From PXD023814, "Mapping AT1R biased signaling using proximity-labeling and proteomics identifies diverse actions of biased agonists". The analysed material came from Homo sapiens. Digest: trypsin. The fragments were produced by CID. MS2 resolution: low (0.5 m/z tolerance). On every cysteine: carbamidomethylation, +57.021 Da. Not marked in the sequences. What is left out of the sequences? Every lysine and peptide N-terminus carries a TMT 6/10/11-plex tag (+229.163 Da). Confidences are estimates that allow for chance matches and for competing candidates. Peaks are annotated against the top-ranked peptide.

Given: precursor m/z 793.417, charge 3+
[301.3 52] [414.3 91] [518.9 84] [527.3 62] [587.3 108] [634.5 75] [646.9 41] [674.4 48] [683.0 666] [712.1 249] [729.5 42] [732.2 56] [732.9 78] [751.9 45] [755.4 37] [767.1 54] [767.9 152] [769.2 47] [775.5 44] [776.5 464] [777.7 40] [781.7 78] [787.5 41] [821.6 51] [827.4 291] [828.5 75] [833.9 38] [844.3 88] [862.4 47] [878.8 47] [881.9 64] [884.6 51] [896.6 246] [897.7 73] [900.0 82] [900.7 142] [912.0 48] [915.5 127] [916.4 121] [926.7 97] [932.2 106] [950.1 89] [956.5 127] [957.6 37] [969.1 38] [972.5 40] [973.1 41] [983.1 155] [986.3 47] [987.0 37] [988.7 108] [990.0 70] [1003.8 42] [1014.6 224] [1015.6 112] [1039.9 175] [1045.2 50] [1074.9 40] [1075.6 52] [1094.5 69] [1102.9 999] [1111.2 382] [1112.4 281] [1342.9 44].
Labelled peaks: 587.3: y5, 844.3: y8, 915.5: y9, 1014.6: y10, 712.1: y14++, 776.5: y15++, 833.9: y16++, 926.7: y18++, 983.1: y19++, 1039.9: y20++, 301.3: b1, 414.3: b2, 527.3: b3, 827.4: b6, 956.5: b7, 683.0: b11++, 896.6: b16++, 932.2: b17++, 988.7: b18++, 1045.2: b19++, 1102.9: b20++, 828.5: b6 iso1, 957.6: b7 iso1, 1015.6: y10 iso1
First choice: ALINADELASDVAGAEALLDR plus a sodium ion in place of a proton (+21.982 Da), site not determined
Probability correct: 0.90
Protein: Spectrin alpha chain, non-erythrocytic 1 (SPTAN1, Q13813)
Taxon: Homo sapiens
Neutral mass: 2377.229 Da